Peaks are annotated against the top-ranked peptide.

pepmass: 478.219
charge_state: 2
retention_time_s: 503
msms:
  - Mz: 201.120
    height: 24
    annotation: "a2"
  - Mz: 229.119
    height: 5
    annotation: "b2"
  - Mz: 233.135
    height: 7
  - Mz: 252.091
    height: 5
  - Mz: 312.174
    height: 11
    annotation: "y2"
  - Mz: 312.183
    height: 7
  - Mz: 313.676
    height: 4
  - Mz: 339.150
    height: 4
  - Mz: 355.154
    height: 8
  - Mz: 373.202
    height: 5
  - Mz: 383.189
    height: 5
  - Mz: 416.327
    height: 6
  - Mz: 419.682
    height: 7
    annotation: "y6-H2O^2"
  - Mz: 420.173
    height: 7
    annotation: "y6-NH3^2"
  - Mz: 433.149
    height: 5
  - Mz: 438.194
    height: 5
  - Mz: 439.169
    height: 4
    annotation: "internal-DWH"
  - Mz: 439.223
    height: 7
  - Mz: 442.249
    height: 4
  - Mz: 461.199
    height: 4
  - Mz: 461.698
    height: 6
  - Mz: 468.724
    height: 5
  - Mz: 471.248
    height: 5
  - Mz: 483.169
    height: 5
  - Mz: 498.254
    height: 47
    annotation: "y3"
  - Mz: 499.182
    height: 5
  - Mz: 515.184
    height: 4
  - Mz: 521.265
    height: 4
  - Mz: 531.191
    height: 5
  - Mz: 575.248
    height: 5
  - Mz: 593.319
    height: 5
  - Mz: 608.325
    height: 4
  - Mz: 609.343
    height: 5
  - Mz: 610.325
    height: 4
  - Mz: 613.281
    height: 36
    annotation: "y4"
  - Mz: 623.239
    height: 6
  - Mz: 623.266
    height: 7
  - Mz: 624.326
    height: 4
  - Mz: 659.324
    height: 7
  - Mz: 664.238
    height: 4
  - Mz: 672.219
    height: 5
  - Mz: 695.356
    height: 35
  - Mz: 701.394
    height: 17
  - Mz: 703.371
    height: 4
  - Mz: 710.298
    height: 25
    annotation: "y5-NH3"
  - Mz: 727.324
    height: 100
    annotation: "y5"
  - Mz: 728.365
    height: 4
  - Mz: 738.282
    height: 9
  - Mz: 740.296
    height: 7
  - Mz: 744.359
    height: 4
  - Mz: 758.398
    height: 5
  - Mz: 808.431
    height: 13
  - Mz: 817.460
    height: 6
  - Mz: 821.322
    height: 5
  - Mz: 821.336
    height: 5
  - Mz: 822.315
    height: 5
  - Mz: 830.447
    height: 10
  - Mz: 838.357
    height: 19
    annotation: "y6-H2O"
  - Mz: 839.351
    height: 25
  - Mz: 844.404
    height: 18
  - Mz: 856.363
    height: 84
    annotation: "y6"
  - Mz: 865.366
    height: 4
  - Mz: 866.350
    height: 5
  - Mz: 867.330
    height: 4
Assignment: VENDWHR [99%]
Chemical formula: C41H58N14O13; Theoretical neutral mass: 954.4308 Da; Bonds covered: 5 of 6; Protein: E3 ubiquitin-protein ligase RNF213 (RNF213, Q63HN8); Order not fixed by the main ion series: H6-R7

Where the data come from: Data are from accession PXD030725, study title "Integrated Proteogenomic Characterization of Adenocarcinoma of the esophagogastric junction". The sample is from Homo sapiens. Conditions of this sample: material: esophagogastric junction tissue. Cleavage enzyme: trypsin. The instrument used was autoflex.